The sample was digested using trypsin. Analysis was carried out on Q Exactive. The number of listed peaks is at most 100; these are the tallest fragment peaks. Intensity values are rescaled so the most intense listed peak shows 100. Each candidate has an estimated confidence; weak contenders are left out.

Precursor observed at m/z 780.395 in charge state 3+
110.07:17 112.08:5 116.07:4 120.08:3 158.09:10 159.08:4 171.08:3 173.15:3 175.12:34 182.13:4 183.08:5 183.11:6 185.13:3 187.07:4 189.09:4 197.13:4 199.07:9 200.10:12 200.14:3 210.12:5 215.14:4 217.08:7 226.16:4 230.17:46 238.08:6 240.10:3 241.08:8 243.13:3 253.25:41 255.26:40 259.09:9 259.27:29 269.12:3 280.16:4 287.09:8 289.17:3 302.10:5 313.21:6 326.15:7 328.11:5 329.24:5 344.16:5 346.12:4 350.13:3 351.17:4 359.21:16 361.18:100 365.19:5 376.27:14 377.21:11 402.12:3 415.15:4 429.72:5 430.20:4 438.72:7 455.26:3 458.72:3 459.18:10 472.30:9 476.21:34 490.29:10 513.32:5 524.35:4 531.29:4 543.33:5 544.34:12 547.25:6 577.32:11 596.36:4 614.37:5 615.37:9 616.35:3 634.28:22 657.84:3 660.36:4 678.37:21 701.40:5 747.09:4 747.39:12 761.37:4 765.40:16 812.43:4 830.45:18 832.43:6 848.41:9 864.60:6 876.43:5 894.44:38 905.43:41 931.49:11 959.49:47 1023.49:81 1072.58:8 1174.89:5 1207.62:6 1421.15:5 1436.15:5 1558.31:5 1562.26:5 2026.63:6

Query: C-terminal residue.
R, that is, arginine.

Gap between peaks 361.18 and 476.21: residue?
The gap amounts to 115.03; the matching residue is asparagine (N) with deamidation at residue mass 115.03.

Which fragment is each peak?
361.18 is y3; 1023.49 is b7; 959.49 is b7-CH4SO; 230.17 is cleaved tag; 905.43 is y9; 894.44 is b6; 476.21 is y4; 175.12 is y1; 634.28 is y6; 678.37 is b4; 830.45 is b6-CH4SO; 765.40 is b5; 200.10 is int AQ; 747.39 is b5-H2O; 577.32 is b3; 377.21 is b1; 490.29 is b2; 459.18 is y4-NH3; 158.09 is y1-NH3; 199.07 is int SE-H2O; 259.09 is int EE; 848.41 is y8; 1072.58 is b8-CH4SO; 241.08 is int EE-H2O; 217.08 is int SE; 547.25 is y5; 1207.62 is b9; 328.11 is int SEE-H2O; 876.43 is b6-H2O; 513.32 is b3-CH4SO; 614.37 is b4-CH4SO; 302.10 is int N[+0.9840]GE; 344.16 is y3-NH3; 701.40 is b5-CH4SO; 187.07 is int AN[+0.9840]; 189.09 is int ST; 159.08 is int GT; 215.14 is int TI; 346.12 is int SEE; 660.36 is b4-H2O; 197.13 is int TI-H2O; 185.13 is int IA; 171.08 is int ST-H2O; 243.13 is int EI

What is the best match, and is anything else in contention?
[+229.1629]-M[+15.9949]ISTSEEIAQVGTISAN[+0.9840]GER (0.99)

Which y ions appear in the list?
y1, y3, y4, y5, y6, y8 and y9.

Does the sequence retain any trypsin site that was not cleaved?
Count: 0.

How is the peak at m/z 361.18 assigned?
Identity of m/z 361.18: y3 - the last 3 residues (GER), charge 1+.